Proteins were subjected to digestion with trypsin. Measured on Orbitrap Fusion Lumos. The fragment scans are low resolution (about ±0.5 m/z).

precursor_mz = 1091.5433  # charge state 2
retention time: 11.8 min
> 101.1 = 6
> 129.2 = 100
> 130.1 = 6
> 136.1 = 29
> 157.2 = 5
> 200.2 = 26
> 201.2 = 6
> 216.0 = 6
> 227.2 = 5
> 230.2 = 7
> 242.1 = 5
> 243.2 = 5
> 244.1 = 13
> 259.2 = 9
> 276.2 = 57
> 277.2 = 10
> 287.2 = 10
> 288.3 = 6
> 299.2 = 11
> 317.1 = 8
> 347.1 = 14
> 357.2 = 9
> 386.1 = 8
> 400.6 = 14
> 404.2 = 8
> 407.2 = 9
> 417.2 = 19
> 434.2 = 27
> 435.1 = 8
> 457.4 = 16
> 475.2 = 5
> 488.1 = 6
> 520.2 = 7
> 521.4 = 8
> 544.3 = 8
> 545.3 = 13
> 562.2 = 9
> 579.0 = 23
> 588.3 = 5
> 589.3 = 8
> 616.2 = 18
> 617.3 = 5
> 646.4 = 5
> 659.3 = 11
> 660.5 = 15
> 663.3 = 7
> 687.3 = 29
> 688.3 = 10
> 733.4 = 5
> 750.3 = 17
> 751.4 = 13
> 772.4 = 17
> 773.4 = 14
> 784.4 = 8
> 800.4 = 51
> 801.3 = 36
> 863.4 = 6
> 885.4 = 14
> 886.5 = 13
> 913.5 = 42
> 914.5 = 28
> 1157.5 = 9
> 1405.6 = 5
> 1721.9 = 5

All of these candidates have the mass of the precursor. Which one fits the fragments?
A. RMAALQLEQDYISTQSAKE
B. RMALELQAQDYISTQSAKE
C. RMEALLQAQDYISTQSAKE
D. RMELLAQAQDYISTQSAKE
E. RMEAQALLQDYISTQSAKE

The answer is E, RMEAQALLQDYISTQSAKE.

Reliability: 99%
Labelled peaks:
ion	m/z
a1	129.2
imm(Y)	136.1
y2-NH3	259.2
y2	276.2
y3	347.1
b3	417.2
y4	434.2
y4 isotope	435.1
b4	488.1
b9++	521.4
y5-H2O	544.3
y5-NH3	545.3
y5	562.2
b10++	579.0
a5	588.3
b5	616.2
b5 isotope	617.3
y6-NH3	646.4
a6	659.3
b11++	660.5
y6	663.3
b6	687.3
b6 isotope	688.3
y7-NH3	733.4
y7	750.3
a7	772.4
b7	800.4
y8	863.4
a8	885.4
b8	913.5
b8 isotope	914.5